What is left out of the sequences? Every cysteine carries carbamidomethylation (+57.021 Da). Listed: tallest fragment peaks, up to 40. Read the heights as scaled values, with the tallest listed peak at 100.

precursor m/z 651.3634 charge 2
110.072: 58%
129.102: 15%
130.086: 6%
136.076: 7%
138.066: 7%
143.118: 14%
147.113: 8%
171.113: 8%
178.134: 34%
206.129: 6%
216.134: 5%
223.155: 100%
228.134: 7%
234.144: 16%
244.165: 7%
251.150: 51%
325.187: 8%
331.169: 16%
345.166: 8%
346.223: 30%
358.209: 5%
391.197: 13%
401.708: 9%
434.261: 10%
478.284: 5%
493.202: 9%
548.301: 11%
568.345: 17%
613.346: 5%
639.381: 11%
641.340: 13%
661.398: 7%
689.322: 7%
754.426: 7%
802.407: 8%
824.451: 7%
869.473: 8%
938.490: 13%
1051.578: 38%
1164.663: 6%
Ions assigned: 110.072 H immonium | 129.102 y1-H2O | 130.086 y1-NH3 | 136.076 Y immonium | 147.113 y1 | 216.134 y2-H2O | 223.155 a2 | 228.134 internal-LN | 234.144 y2 | 251.150 b2 | 346.223 b3-H2O | 391.197 internal-LNY | 434.261 y4 | 548.301 y5 | 613.346 a5 | 641.340 b5 | 754.426 b6 | 824.451 y7 | 938.490 y8 | 1051.578 y9 | 1164.663 y10
Best hit: HILNYLNSLSK
Certainty: near certain, 99%
Could also be: none close
Formula: C59H96N16O17; Calculated mass: 1300.7139 Da; Taxon: Homo sapiens; Order not fixed by the main ion series: S8-L9

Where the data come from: The sample was taken from Homo sapiens. Ions fragmented via HCD.